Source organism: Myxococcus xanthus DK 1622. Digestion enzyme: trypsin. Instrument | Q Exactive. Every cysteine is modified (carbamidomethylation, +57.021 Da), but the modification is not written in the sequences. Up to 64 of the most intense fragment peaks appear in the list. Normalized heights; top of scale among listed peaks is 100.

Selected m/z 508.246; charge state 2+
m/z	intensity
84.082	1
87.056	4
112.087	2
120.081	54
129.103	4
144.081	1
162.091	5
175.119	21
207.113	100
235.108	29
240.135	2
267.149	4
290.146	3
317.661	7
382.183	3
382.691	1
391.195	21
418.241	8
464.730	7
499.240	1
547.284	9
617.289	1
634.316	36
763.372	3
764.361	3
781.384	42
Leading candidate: SFFSEKDR
Reliability: 0.99
Also possible: none
Modified residues: none | Chemical formula: C45H66N12O15 | Theoretical neutral mass: 1014.4771 Da | Matched intensity: 93% | Bonds covered: 7 of 7 | Organism: Myxococcus xanthus | Order not fixed by the main ion series: none
Explained peaks: 175.119 y(1), 290.146 y(2), 418.241 y(3), 547.284 y(4), 634.316 y(5), 317.661 y(5)++, 781.384 y(6), 391.195 y(6)++, 464.730 y(7)++, 235.108 b(2), 617.289 y(5)-NH3, 763.372 y(6)-H2O, 764.361 y(6)-NH3, 207.113 a(2), 499.240 p-H2O++, 84.082 imm. K-NH3, 112.087 imm. R-NH3, 120.081 imm. F